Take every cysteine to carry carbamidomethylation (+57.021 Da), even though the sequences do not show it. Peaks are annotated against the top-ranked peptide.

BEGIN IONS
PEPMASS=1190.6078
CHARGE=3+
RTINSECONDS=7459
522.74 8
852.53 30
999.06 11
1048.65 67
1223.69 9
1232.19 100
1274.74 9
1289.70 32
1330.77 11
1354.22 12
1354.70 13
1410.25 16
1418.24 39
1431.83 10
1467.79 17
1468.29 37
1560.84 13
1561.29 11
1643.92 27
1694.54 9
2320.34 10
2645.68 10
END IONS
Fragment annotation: 852.53 is y8; 1048.65 is y10 +PV; 1330.77 is y13 +PGQ; 1431.83 is y14 +T; 1643.92 is y16 +PD; 1232.19 is y23²⁺; 1289.70 is y24²⁺ +D; 1354.22 is y25²⁺ +E; 1418.24 is y26²⁺ +Q; 1467.79 is y27²⁺ +V; 1560.84 is y29²⁺ +GE; 1223.69 is y23-NH3²⁺; 1468.29 is y27²⁺ iso1
Putative IDs:
* SSTSSGEVQEDPQELRPVPDTPGQPVPAVSLLPR (probable, 90%)
Elemental formula: C153H249N43O55; Calculated monoisotopic mass: 3568.8009 Da; Precursor mass error: +0.2 ppm; Bond coverage: 11 of 33; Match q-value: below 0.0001; From protein: NUAK family SNF1-like kinase 2 (Nuak2, Q8BZN4); Position in protein: 427-460; Species: Mus musculus; Stretches of unproven order: S1-S5, G6-E7, P12-V18, P19-D20, P22-Q24, P25-V26, P27-R34

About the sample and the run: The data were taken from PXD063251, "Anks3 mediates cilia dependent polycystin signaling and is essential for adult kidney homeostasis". Sample organism: Mus musculus. The study asks how Anks3 mediates cilia-dependent polycystin signaling in the kidney. Anks3 was immunoprecipitated from primary kidney cell cultures of an inducible Pkd1 conditional mouse line, with (Pkd1 knockout) or without (wild type) in vitro doxycycline induction, three mice each. The Anks3 interactors and phosphorylation changes were compared by label-free proteomics. Sample details: strain: Pkd1 flox/flox; Pax8rtTA; TetOCre; material: primary kidney cell culture; extract: anti-Anks3 immunoprecipitate, 75 kDa gel band. Proteins were proteolysed with trypsin. Spectra were acquired on Q Exactive Plus.